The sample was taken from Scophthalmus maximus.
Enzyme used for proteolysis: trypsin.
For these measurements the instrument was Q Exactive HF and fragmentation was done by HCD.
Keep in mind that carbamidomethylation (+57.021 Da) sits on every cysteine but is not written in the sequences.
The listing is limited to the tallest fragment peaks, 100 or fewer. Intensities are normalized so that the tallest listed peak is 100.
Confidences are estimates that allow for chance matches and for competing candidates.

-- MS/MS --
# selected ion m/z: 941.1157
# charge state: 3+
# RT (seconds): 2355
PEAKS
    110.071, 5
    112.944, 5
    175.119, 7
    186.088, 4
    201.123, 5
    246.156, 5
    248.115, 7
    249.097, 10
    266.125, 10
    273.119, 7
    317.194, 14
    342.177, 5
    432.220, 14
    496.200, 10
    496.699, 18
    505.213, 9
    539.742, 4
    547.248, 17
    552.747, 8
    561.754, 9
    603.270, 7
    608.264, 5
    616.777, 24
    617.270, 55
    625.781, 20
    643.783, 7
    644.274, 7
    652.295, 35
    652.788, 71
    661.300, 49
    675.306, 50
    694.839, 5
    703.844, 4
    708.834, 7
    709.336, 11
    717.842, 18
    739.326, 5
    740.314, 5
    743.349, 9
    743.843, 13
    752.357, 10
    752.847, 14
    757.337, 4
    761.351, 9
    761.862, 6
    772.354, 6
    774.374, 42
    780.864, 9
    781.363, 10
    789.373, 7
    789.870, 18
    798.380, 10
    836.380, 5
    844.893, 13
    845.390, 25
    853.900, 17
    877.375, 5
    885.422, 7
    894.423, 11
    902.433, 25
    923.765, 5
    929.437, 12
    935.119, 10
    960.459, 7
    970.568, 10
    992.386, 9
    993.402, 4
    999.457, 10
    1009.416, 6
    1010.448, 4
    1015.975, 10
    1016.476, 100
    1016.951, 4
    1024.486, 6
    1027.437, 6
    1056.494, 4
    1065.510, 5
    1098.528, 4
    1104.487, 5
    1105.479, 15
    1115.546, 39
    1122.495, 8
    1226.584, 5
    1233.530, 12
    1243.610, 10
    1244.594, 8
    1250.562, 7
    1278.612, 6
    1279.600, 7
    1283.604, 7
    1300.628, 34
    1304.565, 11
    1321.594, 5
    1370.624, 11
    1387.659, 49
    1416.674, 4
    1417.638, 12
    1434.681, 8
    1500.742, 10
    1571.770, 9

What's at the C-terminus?
Arginine, i.e. R.

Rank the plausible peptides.
QHNTFEHDIQALSGQVNQVQDDAAR 99%

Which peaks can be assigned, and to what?
1016.476: y9
652.788: b11-NH3²⁺
617.270: b10-NH3²⁺
675.306: y6
1387.659: y13
661.300: b11²⁺
774.374: y7
1115.546: y10
652.295: b11-H2O²⁺
1300.628: y12
902.433: y8
845.390: b15-NH3²⁺
616.777: b10-H2O²⁺
625.781: b10²⁺
717.842: b12²⁺
496.699: b8-NH3²⁺
789.870: b14²⁺
853.900: b15²⁺
547.248: y5
1105.479: b9-NH3
317.194: y3
752.847: b13-NH3²⁺
432.220: y4
844.893: b15-H2O²⁺
1417.638: b12-NH3
1233.530: b10-NH3
709.336: b12-NH3²⁺
1304.565: b11-NH3
1370.624: y13-NH3
894.423: b16-H2O²⁺
1500.742: y14
249.097: b2-NH3
935.119: parent-H2O³⁺
496.200: b8-H2O²⁺
1243.610: y11
266.125: b2
752.357: b13-H2O²⁺
781.363: b14-NH3²⁺
1015.975: b18-NH3²⁺
999.457: y9-NH3
1571.770: y15
505.213: b8²⁺
780.864: b14-H2O²⁺
561.754: b9²⁺
992.386: b8-NH3
1122.495: b9
1434.681: b12
552.747: b9-H2O²⁺
175.119: y1
248.115: b2-H2O
1283.604: y12-NH3
960.459: b17²⁺
708.834: b12-H2O²⁺
273.119: int(SGQ)
1279.600: b23-H2O²⁺
1250.562: b10
1024.486: b18²⁺
1009.416: b8
1278.612: y23²⁺
246.156: y2
110.071: immonium H
342.177: int(QVN)
1226.584: y11-NH3
1321.594: b11
201.123: int(LS)
1104.487: b9-H2O
1065.510: b19-NH3²⁺
186.088: int(GQ)
1416.674: b12-H2O
1098.528: y10-NH3

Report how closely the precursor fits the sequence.
Using the theoretical m/z of 941.1131, one obtains an error of +2.7 ppm.

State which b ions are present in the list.
b2, b8, b9, b10, b11, b12, b14, b15, b17 and b18.

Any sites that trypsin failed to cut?
None.